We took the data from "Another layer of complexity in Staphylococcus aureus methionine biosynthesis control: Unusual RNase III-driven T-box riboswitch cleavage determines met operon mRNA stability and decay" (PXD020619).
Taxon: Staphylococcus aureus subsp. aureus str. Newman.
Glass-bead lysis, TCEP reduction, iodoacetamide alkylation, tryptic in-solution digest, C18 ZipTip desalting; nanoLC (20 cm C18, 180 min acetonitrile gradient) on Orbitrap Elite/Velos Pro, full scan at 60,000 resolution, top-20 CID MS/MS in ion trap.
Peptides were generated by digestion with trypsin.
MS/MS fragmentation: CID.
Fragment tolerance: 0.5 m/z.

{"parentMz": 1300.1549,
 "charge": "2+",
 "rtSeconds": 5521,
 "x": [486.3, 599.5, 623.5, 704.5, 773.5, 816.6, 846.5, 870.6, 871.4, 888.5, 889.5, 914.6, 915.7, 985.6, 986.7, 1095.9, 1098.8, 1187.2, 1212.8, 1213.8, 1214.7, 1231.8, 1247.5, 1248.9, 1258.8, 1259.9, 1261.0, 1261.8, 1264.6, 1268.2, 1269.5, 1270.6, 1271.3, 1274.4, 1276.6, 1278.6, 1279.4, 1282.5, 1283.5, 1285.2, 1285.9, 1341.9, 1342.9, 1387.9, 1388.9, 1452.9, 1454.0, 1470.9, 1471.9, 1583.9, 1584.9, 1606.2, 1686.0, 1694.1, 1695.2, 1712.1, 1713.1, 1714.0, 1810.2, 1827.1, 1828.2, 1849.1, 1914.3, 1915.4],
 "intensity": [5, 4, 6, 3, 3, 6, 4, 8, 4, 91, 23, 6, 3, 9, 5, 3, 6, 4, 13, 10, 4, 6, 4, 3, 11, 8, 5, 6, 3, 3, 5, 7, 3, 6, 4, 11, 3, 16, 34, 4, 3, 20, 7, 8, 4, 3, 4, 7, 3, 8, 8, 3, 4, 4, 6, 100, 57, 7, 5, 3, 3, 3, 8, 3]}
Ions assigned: 623.5 y5, 914.6 y7 +YQ, 985.6 y8 +A, 1098.8 y9 +I, 1212.8 y10 +N, 1341.9 y11 +E, 1470.9 y12 +E, 1583.9 y13 +L, 1712.1 y14 +K, 1827.1 y15 +D, 486.3 b4, 599.5 b5 +L, 773.5 b7 +SS, 888.5 b8 +D, 1258.8 b11 +KLE, 1387.9 b12 +E, 1686.0 b15 +NIA, 1849.1 b16 +Y, 1452.9 y12-H2O, 1694.1 y14-H2O, 870.6 b8-H2O, 871.4 b8-H2O isotope, 889.5 b8 isotope, 915.7 y7 isotope, 986.7 y8 isotope, 1213.8 y10 isotope, 1259.9 b11 isotope, 1342.9 y11 isotope, 1388.9 b12 isotope, 1471.9 y12 isotope, 1584.9 y13 isotope, 1713.1 y14 isotope, 1828.2 y15 isotope
Peptide matches:
  AREELSSDKLEENIAYQYATIR	0.99
Mods: none
Elemental formula: C112H179N31O40
Calculated monoisotopic mass: 2598.2926 Da
Precursor error: +1.0 ppm
Intensity explained: 71%
Bonds covered: 13 of 21
Precursor neutral mass: 2598.295 Da